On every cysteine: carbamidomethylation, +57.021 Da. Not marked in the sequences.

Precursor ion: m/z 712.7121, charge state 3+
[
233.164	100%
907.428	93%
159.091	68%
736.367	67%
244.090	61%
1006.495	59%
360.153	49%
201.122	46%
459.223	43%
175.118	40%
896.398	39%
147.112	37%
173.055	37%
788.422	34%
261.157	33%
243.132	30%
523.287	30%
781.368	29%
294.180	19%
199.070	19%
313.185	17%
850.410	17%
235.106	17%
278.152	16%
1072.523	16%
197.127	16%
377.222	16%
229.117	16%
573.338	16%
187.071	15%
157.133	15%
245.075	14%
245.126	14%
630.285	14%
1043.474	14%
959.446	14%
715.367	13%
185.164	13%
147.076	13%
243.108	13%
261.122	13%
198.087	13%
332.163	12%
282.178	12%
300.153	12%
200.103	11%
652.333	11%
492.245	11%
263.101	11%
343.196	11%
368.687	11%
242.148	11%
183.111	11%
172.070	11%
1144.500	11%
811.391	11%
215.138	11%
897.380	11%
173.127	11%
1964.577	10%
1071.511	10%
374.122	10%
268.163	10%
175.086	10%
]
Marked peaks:
- 147.112: y1 +K
- 278.152: y2 +M
- 377.222: y3 +V
- 492.245: y4 +D
- 736.367: y6 +PF
- 368.687: y6++
- 850.410: y7 +N
- 907.428: y8 +G
- 1006.495: y9 +V
- 261.157: b2 +FL
- 573.338: b6
- 788.422: b9 +TGG
- 261.122: y2-NH3
- 233.164: a2
- 200.103: int(AGA)
- 242.148: int(LAG)
- 313.185: int(LAGA)
- 343.196: int(GAIT)
- 360.153: int(PFD)
- 459.223: int(PFDV)
ID: FLAGAITGGVGSVVGNPFDVMK
Confidence in the match: confident
Chemical formula: C97H154N24O28S; Error: +2.8 ppm; Explained intensity: 44%; Bonds covered: 11 of 21; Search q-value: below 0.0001; Protein: Uncharacterized protein (PTTT1_LOCUS16553, A0A8J9TJ69); Residues: 71-92; Species: Phaeodactylum tricornutum; Neutral mass: 2135.114 Da

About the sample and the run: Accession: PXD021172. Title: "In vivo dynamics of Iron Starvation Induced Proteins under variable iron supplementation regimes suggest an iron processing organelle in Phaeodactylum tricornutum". The biological material was derived from Phaeodactylum tricornutum. Recorded for this sample: material: cells. The digest was prepared with trypsin. Spectra from Q Exactive Plus.